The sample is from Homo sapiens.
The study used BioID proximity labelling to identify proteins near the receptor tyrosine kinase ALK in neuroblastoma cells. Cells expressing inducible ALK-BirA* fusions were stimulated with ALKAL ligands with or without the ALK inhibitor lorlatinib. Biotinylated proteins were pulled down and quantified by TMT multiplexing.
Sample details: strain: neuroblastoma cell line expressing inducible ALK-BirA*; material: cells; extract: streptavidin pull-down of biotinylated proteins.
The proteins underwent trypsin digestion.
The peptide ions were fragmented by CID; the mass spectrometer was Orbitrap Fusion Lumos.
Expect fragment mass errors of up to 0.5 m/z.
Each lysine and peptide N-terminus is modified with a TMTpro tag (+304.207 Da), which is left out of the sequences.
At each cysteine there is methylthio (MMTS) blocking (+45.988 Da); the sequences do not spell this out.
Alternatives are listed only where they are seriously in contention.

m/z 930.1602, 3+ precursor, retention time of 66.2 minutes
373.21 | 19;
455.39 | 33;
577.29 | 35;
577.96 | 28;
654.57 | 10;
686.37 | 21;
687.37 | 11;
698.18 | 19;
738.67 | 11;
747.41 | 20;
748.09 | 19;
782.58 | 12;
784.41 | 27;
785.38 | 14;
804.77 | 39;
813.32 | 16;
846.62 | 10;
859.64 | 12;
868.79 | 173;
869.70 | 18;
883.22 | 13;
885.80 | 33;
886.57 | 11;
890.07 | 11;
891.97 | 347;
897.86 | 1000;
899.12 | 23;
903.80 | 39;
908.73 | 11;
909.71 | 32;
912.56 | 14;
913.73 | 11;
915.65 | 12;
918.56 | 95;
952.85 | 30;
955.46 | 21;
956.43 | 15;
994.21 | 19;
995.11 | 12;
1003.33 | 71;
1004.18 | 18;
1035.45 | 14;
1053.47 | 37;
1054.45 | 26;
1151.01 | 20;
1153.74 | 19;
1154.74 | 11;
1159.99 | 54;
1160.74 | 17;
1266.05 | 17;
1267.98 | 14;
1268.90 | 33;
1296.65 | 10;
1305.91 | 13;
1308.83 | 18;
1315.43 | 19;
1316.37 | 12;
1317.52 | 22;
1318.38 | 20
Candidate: TAKPFPGSVNQPATPFS[+79.9663]PTR 95%
PTMs: phosphorylation on S17; Elemental formula: C111[13C]14H197N28[15N]4O37P; Theoretical neutral mass: 2787.4606 Da; Precursor error: -0.7 ppm; Bonds covered: 6 of 19; Protein match: Synaptopodin-2 (SYNPO2, Q9UMS6); Order taken from the database: T1-K3, F5-N10, P12-A13, P15-R20
Peak labels: {"p-H3PO4+++": 897.86, "y16++": 891.97, "b11++": 868.79, "b14++": 1003.33, "b17-H3PO4++": 1159.99, "b10++": 804.77, "y9": 1053.47, "b3++": 455.39, "b3": 909.71, "b13++": 952.85, "y6": 784.41, "y9 M+1": 1054.45, "y6-H3PO4": 686.37, "y9-H3PO4": 955.46, "y6 M+1": 785.38}